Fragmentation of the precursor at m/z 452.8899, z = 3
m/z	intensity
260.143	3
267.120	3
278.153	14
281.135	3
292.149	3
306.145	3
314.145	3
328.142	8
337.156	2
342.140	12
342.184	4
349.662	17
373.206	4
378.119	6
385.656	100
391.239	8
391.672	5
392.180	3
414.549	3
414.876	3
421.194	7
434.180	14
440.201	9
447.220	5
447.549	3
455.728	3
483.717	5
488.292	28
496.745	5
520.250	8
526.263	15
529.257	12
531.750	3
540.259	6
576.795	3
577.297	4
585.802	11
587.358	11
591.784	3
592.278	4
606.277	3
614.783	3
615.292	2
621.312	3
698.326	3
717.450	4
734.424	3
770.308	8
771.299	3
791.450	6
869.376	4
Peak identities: 488.292 (y4) | 278.153 (y2) | 529.257 (y9^2) | 585.802 (y10^2) | 587.358 (y5) | 770.308 (b7) | 520.250 (y9-H2O^2) | 391.239 (y3) | 447.220 (b4) | 869.376 (b8) | 342.184 (PLM internal) | 455.728 (y8^2) | 414.549 (y11^3) | 621.312 (y11^2) | 260.143 (y2-H2O) | 576.795 (y10-H2O^2)
Matches:
- DAIFGLDVPLMK, carrying a calcium ion in place of two protons (+37.947 Da) at an undetermined site (90%)
From protein: PrkA protein (prkA, Q1D060); Protein's organism: Myxococcus xanthus; Precursor neutral mass: 1355.648 Da

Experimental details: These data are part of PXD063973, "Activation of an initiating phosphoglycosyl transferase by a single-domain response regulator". The sample comes from Myxococcus xanthus DK 1622. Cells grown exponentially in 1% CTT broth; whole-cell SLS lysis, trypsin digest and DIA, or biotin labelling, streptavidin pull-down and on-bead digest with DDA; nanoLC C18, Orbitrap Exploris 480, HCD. Recorded for this sample: strain: DK1622 background; material: cells. Digestion was done with trypsin. The instrument was Orbitrap Exploris 480, and the fragmentation method was HCD.